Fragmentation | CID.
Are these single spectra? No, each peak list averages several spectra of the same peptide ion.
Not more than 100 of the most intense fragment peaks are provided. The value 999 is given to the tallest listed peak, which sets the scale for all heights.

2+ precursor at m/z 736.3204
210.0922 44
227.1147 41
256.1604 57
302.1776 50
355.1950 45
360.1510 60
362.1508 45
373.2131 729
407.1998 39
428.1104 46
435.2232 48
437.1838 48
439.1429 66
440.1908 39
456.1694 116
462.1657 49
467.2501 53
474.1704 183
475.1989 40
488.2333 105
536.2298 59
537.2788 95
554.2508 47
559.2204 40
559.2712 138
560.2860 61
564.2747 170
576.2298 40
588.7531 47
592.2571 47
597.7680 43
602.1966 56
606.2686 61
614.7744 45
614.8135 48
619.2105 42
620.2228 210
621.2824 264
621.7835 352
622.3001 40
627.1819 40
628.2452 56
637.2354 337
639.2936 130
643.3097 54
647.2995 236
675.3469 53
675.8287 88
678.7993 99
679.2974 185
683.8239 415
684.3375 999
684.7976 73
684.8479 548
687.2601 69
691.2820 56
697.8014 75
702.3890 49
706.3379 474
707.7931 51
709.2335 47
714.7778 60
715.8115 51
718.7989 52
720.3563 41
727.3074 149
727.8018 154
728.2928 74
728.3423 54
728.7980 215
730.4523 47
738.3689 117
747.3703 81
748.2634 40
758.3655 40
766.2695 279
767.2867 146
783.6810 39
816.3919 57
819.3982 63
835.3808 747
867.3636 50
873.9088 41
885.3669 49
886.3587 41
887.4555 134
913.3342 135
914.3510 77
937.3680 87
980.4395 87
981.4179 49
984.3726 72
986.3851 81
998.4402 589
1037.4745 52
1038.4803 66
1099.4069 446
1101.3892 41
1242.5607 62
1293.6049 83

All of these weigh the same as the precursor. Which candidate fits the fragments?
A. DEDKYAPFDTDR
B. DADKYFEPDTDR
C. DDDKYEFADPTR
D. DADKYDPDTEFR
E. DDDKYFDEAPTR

Option C. Count of matched b and y ions: 1 for A, 3 for B, 14 for C, 3 for D and 8 for E.

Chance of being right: 0.99
Fragment matches: 355.1950 [y3-H2O]; 373.2131 [y3]; 456.1694 [b4-H2O]; 474.1704 [b4]; 488.2333 [y4]; 536.2298 [DKYE internal]; 559.2712 [y5]; 619.2105 [b5-H2O]; 621.2824 [y10^2]; 621.7835 [y10^2 iso1]; 637.2354 [b5]; 678.7993 [y11^2]; 706.3379 [y6]; 727.3074 [precursor-H2O^2]; 727.8018 [precursor-NH3^2]; 728.2928 [precursor-NH3^2 iso1]; 748.2634 [b6-H2O]; 766.2695 [b6]; 835.3808 [y7]; 913.3342 [b7]; 914.3510 [b7 iso1]; 980.4395 [y8-H2O]; 981.4179 [y8-NH3]; 984.3726 [b8]; 998.4402 [y8]; 1099.4069 [b9]